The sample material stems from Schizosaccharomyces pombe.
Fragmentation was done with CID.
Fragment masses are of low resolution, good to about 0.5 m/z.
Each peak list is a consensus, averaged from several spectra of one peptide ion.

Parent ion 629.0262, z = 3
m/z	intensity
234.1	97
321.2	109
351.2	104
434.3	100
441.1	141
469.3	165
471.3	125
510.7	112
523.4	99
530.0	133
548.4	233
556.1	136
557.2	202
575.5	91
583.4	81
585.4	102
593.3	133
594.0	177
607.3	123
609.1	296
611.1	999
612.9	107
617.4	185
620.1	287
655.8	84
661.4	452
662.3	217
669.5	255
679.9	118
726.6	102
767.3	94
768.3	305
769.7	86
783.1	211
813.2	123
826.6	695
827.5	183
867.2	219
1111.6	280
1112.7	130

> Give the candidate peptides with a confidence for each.
1. LGSNIALVVDELINLSSK 0.99

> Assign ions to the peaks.
- y2+, 234.1
- y3+, 321.2
- y4+, 434.3
- y5+, 548.4
- y11++, 609.1
- b12++, 612.9
- y6+, 661.4
- y6+ isotope, 662.3
- b13++ or b7+, 669.5
- b14++, 726.6
- b8+, 768.3
- b15++, 783.1
- b16++, 826.6
- b11+, 1111.6
- b11+ isotope, 1112.7

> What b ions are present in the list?
b8, b11, b12, b14, b15 and b16.

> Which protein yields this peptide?
E3 ubiquitin-protein ligase ptr1 (ptr1, O13834), residues 954 to 971.

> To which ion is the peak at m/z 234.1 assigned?
Assignment for m/z 234.1: y2+, i.e. the last 2 residues (SK), charge 1+.